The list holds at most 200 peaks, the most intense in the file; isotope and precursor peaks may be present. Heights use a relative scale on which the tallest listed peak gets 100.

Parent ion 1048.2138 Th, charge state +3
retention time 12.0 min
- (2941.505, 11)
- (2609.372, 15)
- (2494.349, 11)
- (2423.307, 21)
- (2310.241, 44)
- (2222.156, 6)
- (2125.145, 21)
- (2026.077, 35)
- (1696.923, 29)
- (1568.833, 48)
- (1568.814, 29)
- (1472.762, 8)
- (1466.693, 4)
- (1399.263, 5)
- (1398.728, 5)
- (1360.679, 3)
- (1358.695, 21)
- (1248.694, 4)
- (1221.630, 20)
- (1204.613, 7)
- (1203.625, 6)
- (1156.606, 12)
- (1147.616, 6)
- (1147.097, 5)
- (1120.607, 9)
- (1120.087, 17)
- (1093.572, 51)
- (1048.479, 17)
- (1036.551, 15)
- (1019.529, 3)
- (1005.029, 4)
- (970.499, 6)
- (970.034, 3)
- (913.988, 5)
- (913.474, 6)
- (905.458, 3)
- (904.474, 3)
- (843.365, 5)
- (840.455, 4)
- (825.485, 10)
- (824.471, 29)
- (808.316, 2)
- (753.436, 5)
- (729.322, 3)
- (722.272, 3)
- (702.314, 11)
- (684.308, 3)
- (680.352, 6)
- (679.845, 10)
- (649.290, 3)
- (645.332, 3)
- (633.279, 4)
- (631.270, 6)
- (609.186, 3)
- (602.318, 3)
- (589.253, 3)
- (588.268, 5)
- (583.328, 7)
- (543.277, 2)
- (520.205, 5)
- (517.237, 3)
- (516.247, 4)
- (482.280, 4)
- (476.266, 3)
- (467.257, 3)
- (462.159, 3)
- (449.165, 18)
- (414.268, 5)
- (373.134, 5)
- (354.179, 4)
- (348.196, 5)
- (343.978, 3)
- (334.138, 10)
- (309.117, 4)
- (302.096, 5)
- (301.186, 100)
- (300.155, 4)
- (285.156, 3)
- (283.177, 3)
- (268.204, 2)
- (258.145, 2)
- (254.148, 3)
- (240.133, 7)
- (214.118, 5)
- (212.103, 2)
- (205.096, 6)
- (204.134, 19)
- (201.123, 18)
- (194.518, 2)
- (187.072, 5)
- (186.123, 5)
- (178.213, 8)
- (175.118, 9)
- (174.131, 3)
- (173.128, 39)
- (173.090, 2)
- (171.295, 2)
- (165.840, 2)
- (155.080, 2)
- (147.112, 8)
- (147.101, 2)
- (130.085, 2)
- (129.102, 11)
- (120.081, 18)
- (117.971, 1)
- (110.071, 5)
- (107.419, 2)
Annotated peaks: y1 175.118 | y4 482.280 | y5 583.328 | y7 753.436 | y8 824.471 | y10 1036.551 | y11 1093.572 | y12 1221.630 | y13 1358.695 | y13 2+ 679.845 | y15 1568.833 | y16 1696.923 | y17 2+ 913.474 | y18 2+ 970.034 | y19 2026.077 | y20 2125.145 | y21 2+ 1120.087 | y22 2310.241 | y23 2423.307 | y24 2494.349 | y25 2609.372 | b2 201.123 | y10-NH3 1019.529 | y12-H2O 1203.625 | y12-NH3 1204.613 | y12-H2O 2+ 602.318 | y16-NH3 2+ 840.455 | y17-H2O 2+ 904.474 | y19-NH3 2+ 1005.029 | y21-NH3 2222.156 | y22-NH3 2+ 1147.097 | b5-H2O 516.247 | b6-H2O 631.270 | b7-H2O 702.314 | a2 173.128 | int(GP) 155.080 | int(NV-CO) 186.123 | int(GE) 187.072 | int(FG) 205.096 | int(NV) 214.118 | int(EK-H2O) 240.133 | int(EK) 258.145 | int(ANV) 285.156 | int(DAL) 300.155 | int(GED) 302.096 | int(FGE) 334.138 | int(GEDA) 373.134 | int(FGED) 449.165 | imm H 110.071 | imm F 120.081 | a2 13C 174.131 | y13 2+ 13C 680.352
Putative peptide: SIFGEDALANVSIEKPIHQGPDAAVTGHIR - 0.99
Formula: C138H220N40O44
Precursor mass error: -0.4 ppm
Matched intensity: 63%
Bond coverage: 21 of 29
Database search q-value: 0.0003
Precursor neutral mass: 3141.620 Da
Stretches of unproven order: S1-I2, F3-E5, P16-I17, P21-D22, A24-V25, G27-I29

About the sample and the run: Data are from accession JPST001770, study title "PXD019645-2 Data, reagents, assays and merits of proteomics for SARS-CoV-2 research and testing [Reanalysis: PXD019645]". Enzyme: trypsin. The experiment used Orbitrap Fusion Lumos as its mass spectrometer.